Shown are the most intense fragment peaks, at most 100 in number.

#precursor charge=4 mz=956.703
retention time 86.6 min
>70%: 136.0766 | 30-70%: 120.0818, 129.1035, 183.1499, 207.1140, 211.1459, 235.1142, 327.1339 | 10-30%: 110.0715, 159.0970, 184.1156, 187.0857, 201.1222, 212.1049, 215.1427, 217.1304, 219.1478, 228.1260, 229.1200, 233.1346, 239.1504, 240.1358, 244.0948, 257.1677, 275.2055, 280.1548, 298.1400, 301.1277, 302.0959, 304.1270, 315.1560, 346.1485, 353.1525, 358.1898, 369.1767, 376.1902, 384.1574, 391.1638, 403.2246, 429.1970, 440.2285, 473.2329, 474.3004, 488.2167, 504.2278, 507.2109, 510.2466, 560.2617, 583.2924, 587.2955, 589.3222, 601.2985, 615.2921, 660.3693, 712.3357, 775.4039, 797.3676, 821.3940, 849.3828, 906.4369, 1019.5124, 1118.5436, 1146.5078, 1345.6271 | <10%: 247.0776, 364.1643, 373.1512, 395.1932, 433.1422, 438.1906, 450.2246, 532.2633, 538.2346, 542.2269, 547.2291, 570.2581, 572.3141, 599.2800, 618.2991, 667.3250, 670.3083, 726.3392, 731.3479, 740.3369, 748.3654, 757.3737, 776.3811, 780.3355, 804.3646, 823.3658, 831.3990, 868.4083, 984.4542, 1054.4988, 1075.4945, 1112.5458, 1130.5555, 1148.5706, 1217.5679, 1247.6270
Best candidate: AYSVQYHPEAAAGPNDASPLFDQFVELMDADAQKK
Match confidence: 0.90
Modifications: none
Theoretical neutral mass: 3822.7836 Da
Bond coverage: 15 of 34
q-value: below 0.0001
Protein: Carbamoyl phosphate synthase small chain (carA, P58893)
Species: Corynebacterium glutamicum
Explained peaks:
ion	m/z
y2	275.2055
y4	474.3004
y5	589.3222
y6	660.3693
y7	775.4039
y8	906.4369
y9	1019.5124
y10	1148.5706
y11	1247.6270
b6	712.3357
b7	849.3828
b9	1075.4945
b10	1146.5078
b11	1217.5679
b13	1345.6271
y1-H2O	129.1035
y5-NH3	572.3141
y7-H2O	757.3737
y10-H2O	1130.5555
b3-H2O	304.1270
a2	207.1140
a7	821.3940
PEA internal	298.1400
HPE internal	364.1643
PEAA internal	369.1767
LFD internal	376.1902
FDQ internal	391.1638
MDAD internal	433.1422
FDQF internal	538.2346
PLFDQ internal	601.2985
PLFDQF internal	748.3654
immonium H	110.0715
immonium F	120.0818
immonium Y	136.0766

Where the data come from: Material from Corynebacterium glutamicum ATCC 13032 was analysed. Cells disrupted by bead beating; soluble proteins digested in solution with trypsin; ultrafiltered through a 10 kDa filter; nanoLC-MS/MS shotgun (DDA) and SWATH-MS on a TripleTOF 6600. Experimental condition: strain: ATCC 13032; genotype: wild type; material: cells; medium: glucose minimal medium; time: late exponential phase; treatment: regular iron; dose: 36 µM iron. Protease used: trypsin. Data were collected on TripleTOF 6600.